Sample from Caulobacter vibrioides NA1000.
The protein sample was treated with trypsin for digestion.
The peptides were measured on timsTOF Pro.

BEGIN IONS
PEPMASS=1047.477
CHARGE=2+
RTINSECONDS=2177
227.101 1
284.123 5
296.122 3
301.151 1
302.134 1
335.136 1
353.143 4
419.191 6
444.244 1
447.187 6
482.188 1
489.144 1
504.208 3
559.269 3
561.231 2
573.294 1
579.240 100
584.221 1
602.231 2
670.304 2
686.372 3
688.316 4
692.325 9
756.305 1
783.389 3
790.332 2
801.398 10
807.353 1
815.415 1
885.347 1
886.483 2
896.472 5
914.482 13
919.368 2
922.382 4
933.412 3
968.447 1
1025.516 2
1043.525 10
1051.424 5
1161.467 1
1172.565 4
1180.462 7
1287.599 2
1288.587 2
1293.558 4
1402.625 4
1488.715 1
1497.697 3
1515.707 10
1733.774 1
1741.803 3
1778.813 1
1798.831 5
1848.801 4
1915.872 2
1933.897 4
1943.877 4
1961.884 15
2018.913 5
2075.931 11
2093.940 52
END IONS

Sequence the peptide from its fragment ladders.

The precursor has m/z 1047.477 and charge 2+, which gives a neutral mass of 2092.939 Da.

y ladder (C-terminus first), start = water + proton (19.018):
y(n) 296.122: +277.104 = a gap that fits N + Y (order open)
y(n) 353.143: +57.021 = G
y(n) 482.188: +129.045 = E
y(n) 579.240: +97.052 = P
y(n) 692.325: +113.085 = L/I
y(n) 807.353: +115.028 = D
y(n) 922.382: +115.029 = D
y(n) 1051.424: +129.042 = E
y(n) 1180.462: +129.038 = E
y(n) 1293.558: +113.096 = L/I
y(n) 1778.813: +485.255 = an unresolved gap
Last y -> MH+ (whole peptide): 315.13 = a gap that fits E + W (order open)

b series, reading in from the N-terminus, initial value a proton (1.007):
b(n) 444.244: +443.237 = an unresolved gap
b(n) 559.269: +115.025 = D
b(n) 688.316: +129.047 = E
b(n) 801.398: +113.082 = L/I
b(n) 914.482: +113.084 = L/I
b(n) 1043.525: +129.043 = E
b(n) 1172.565: +129.040 = E
b(n) 1287.599: +115.034 = D
b(n) 1402.625: +115.026 = D
b(n) 1515.707: +113.082 = L/I
b(n) 1741.803: +226.096 = a gap that fits E + P (order open)
b(n) 1798.831: +57.028 = G
b(n) 1961.884: +163.053 = Y
b(n) 2018.913: +57.029 = G
From the last b ion to the whole peptide (MH+ - H2O): 57.02 = G

Joining the ladders at b 444.244 and y 1778.813: 128.10 = K

Reading, N- to C-terminus: [315.13]KDELLEEDDLPEGYGG (unresolved stretches are given as masses). Each L may be isoleucine.

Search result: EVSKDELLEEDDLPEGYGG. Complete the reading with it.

315.13 = EVS (calculated 315.143)
Calculated mass 2092.932 Da; observed 2092.939 Da.

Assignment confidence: very high
Annotated peaks: PE internal = 227.101; PEG internal = 284.123; y(3) = 296.122; y(4)-H2O = 335.136; y(4) = 353.143; b(4) = 444.244; PEGY internal = 447.187; y(5) = 482.188; EEDD internal = 489.144; PEGYG internal = 504.208; b(5) = 559.269; y(6)-H2O = 561.231; y(6) = 579.240; b(6)-H2O = 670.304; b(6) = 688.316; y(7) = 692.325; b(7)-H2O = 783.389; b(7) = 801.398; y(8) = 807.353; a(8) = 886.483; b(8)-H2O = 896.472; b(8) = 914.482; y(9) = 922.382; y(17)(2+) = 933.412; b(9)-H2O = 1025.516; b(9) = 1043.525; y(10) = 1051.424; b(10) = 1172.565; y(11) = 1180.462; b(11) = 1287.599; y(12) = 1293.558; b(12) = 1402.625; b(13)-H2O = 1497.697; b(13) = 1515.707; b(15) = 1741.803; y(16) = 1778.813; b(16) = 1798.831; y(17)-NH3 = 1848.801; a(17) = 1933.897; b(17)-H2O = 1943.877; b(17) = 1961.884; b(18) = 2018.913; precursor = 2093.940